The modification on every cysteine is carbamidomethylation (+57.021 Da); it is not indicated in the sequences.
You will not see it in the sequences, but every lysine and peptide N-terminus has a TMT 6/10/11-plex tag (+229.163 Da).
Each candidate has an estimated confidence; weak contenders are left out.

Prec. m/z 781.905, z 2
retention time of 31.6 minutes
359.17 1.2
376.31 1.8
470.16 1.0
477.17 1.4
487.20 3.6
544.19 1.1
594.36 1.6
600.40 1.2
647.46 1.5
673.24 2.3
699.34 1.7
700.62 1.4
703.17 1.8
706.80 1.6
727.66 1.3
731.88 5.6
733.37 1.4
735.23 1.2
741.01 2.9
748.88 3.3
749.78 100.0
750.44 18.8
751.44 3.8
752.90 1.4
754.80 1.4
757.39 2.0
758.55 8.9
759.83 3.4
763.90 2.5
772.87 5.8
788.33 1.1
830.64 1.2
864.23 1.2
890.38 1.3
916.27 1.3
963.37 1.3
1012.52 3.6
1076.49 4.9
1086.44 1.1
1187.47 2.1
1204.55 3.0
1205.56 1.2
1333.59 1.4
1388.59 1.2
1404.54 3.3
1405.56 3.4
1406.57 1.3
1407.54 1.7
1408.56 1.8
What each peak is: 772.87 -> prec-H2O 2+, 963.37 -> b7, 1187.47 -> y10-H2O
Potential peptides:
1) AGEM[Oxidation]TEVLPSQR 90%
Elemental formula: C62[13C]4H112N17[15N]O23S; Order taken from the database: A1-V7, L8-R12

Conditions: Sample origin: Sus scrofa domesticus. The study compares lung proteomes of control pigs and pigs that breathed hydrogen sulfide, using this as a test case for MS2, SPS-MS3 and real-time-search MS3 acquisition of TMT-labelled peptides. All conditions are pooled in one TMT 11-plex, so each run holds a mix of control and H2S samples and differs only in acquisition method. The sample: material: lung tissue; tmt mix: control and hydrogen sulfide inhalation lung samples; fraction: fraction 4. Protein digestion was performed with trypsin. Spectra were acquired by CID fragmentation; the instrument was Orbitrap Fusion Lumos. MS2 resolution: low (0.5 m/z tolerance).